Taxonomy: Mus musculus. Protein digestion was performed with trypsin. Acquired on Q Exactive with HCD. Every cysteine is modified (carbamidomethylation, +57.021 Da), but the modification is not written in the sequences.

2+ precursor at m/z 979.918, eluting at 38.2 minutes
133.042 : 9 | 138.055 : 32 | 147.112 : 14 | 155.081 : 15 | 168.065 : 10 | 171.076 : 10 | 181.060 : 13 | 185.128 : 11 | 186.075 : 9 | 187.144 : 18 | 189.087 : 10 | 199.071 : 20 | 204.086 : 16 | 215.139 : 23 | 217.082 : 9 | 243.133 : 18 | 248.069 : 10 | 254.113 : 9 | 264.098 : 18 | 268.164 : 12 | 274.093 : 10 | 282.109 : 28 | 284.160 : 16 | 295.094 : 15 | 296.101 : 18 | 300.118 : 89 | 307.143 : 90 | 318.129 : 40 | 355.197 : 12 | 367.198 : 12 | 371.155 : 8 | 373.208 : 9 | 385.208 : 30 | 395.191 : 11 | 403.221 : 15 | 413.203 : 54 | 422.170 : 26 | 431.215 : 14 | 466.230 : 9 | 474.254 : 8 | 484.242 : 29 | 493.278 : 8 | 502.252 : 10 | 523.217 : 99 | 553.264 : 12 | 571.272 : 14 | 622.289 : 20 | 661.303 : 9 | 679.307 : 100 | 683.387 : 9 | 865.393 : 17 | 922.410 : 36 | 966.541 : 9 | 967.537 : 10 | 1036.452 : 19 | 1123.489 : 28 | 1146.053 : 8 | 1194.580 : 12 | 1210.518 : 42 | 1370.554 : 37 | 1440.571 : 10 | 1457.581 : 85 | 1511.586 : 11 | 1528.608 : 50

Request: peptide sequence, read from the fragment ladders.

From precursor m/z 979.918 and charge 2+, the neutral mass comes to 1957.821 Da.

Beginning at water plus a proton (19.018), read the y ions from the C-terminus:
y1 147.112: +128.094 = K
y2 307.143: +160.031 = C(+57.02)
y3 422.170: +115.027 = D
y4 523.217: +101.047 = T
y5 622.289: +99.072 = V
y6 679.307: +57.018 = G
y7 865.393: +186.086 = W
y8 922.410: +57.017 = G
y9 1036.452: +114.042 = N
y10 1123.489: +87.037 = S
y11 1210.518: +87.029 = S
y12 1370.554: +160.036 = C(+57.02)
y13 1457.581: +87.027 = S
y14 1528.608: +71.027 = A
MH+ - last y ion: 430.22 = a gap of unknown composition

Reading the b ions from the N-terminus, with a proton (1.007) as the start:
b2 217.082: +216.075 = a gap, perhaps D + T, or E + S
b3 318.129: +101.047 = T
b4 431.215: +113.086 = L/I
b5 502.252: +71.037 = A

That gives [216.075 Da]TLASCSSNGWGVTDCK; these steps do not settle the rest. L is written for L/I.

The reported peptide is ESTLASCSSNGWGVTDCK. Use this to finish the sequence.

216.075: ES, 216.075 by calculation
Calculated mass 1957.815 Da; observed 1957.821 Da.

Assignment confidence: firm, 99%
Peak assignments: imm. C(cam) 133.042, y1 147.112, int LA 185.128, int TL-CO 187.144, a2 189.087, b2-H2O 199.071, int TL 215.139, b2 217.082, int SC 248.069, b3-H2O 300.118, y2 307.143, b3 318.129, int STLA 373.208, a4 403.221, b4-H2O 413.203, y3 422.170, b4 431.215, a5 474.254, b5-H2O 484.242, b5 502.252, y4 523.217, b6-H2O 571.272, y5 622.289, y6-H2O 661.303, y6 679.307, y7 865.393, y8 922.410, y9 1036.452, y10 1123.489, y11 1210.518, y12 1370.554, y13-NH3 1440.571, y13 1457.581, y14-NH3 1511.586, y14 1528.608